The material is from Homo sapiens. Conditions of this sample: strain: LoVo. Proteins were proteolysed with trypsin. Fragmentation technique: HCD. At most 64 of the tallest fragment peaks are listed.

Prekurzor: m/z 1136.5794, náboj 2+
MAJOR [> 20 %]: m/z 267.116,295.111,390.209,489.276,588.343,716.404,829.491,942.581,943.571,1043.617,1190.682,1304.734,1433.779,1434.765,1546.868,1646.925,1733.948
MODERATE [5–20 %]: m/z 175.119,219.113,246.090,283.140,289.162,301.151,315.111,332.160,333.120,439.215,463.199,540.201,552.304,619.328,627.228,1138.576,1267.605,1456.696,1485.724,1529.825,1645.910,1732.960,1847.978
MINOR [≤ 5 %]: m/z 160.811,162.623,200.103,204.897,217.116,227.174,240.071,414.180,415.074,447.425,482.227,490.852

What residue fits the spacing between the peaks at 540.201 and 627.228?
Observed 87.027, residue mass 87.032, matched to serine (S).

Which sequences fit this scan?
YMMNSVLENFTILQVVTNR
How sure: secure, 99%

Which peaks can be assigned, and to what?
  175.119 y1 +R
  289.162 y2 +N
  390.209 y3 +T
  489.276 y4 +V
  588.343 y5 +V
  716.404 y6 +Q
  829.491 y7 +L
  942.581 y8 +I
  1043.617 y9 +T
  1190.682 y10 +F
  1304.734 y11 +N
  1433.779 y12 +E
  1546.868 y13 +L
  1645.910 y14 +V
  1732.960 y15 +S
  295.111 b2 +YM
  540.201 b4 +MN
  627.228 b5 +S
  1529.825 y13-NH3
  267.116 a2
  227.174 int IL
  246.090 int MN
  283.140 int NSV-H2O
  301.151 int NSV
  315.111 int MNS-H2O
  333.120 int MNS
  1646.925 y14 13C

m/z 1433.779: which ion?
The signal at m/z 1433.779 is annotated y12: the last 12 residues (ENFTILQVVTNR), charge 1+.